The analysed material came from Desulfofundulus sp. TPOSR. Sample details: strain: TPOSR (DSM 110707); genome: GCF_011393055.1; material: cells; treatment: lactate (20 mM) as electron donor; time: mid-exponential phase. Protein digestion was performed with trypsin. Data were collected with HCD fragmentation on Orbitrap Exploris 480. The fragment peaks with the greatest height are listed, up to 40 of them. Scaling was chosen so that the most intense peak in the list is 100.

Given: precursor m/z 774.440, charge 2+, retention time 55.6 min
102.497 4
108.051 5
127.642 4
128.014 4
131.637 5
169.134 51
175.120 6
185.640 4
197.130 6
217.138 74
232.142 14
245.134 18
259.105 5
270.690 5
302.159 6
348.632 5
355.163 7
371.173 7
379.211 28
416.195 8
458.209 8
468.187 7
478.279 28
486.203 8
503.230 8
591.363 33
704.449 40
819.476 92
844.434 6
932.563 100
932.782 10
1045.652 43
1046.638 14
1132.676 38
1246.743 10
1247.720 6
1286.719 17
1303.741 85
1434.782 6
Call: LMGNSLLDIIVFGR [firm]
Modified residues: none
Chemical formula: C70H118N18O19S
Calculated monoisotopic mass: 1546.8541 Da
Bond coverage: 12 of 13
Order taken from the database: G3-N4
Interpreted peaks:
932.563,y8
819.476,y7
1303.741,y12
217.138,a2
1045.652,y9
704.449,y6
1132.676,y10
591.363,y5
478.279,y4
379.211,y3
245.134,b2
1286.719,y12-NH3
232.142,y2
503.230,b5
486.203,b5-NH3
416.195,b4
844.434,b8
175.120,y1
1434.782,y13
259.105,internal-GNS